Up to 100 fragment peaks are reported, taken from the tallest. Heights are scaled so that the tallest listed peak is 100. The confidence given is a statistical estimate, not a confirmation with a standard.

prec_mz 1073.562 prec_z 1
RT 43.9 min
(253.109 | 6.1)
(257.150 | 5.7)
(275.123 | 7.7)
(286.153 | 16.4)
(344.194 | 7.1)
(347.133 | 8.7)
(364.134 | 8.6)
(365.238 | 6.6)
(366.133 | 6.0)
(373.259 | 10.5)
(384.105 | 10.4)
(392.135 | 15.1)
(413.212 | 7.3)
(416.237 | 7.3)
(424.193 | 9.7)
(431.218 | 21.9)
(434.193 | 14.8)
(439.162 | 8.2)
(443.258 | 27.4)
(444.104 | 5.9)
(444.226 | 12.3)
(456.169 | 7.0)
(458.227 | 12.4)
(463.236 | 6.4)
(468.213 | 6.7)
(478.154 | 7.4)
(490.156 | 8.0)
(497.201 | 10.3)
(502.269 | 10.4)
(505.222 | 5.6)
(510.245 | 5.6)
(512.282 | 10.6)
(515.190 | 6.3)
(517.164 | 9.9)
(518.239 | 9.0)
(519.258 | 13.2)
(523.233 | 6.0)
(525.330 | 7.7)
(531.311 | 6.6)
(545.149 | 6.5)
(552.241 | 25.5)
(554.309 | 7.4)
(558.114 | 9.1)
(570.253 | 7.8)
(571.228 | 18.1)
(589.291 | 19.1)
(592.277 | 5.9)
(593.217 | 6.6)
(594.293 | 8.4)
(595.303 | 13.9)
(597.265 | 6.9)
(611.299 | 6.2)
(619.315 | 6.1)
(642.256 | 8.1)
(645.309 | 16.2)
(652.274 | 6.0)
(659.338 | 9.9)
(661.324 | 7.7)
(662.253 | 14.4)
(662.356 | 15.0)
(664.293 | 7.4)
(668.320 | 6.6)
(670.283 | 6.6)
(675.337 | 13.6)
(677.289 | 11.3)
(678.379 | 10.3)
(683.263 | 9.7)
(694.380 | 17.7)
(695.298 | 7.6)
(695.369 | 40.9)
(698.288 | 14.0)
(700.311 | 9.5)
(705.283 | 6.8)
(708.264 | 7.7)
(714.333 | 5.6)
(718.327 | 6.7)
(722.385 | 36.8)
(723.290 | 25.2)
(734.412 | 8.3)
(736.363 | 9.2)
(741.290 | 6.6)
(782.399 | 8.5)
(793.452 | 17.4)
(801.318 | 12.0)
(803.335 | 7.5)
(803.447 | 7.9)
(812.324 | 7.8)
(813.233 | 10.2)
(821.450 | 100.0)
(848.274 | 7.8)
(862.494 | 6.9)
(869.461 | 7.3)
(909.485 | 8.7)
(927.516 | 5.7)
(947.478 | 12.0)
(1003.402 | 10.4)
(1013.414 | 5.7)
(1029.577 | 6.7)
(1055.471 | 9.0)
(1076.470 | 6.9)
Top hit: KYSPFVVSF
Est. probability: 99%
Modified residues: none
Molecular formula: C54H76N10O13
Calculated monoisotopic mass: 1072.5593 Da
Bonds covered: 4 of 8
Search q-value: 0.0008
Protein match: Inositol-trisphosphate 3-kinase C (ITPKC, Q96DU7)
Position in protein: 397-405
Precursor neutral mass: 1072.555 Da
Stretches of unproven order: K1-Y2, P4-V6, S8-F9
Annotation: 253.109 (y2) | 458.227 (b4-H2O) | 694.380 (a6) | 695.369 (y6) | 722.385 (b6) | 782.399 (y7) | 793.452 (a7) | 803.447 (b7-H2O) | 821.450 (b7)

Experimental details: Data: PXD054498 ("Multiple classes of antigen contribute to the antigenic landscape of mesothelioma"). The sample was obtained from Homo sapiens. Recorded for this sample: material: pleural effusion cells; clinical group: epithelioid malignant pleural mesothelioma; extract: HLA class I peptides (W6/32 immunoprecipitation). These peptides were analyzed without prior protease digestion. Measured on Bruker Daltonics timsTOF series.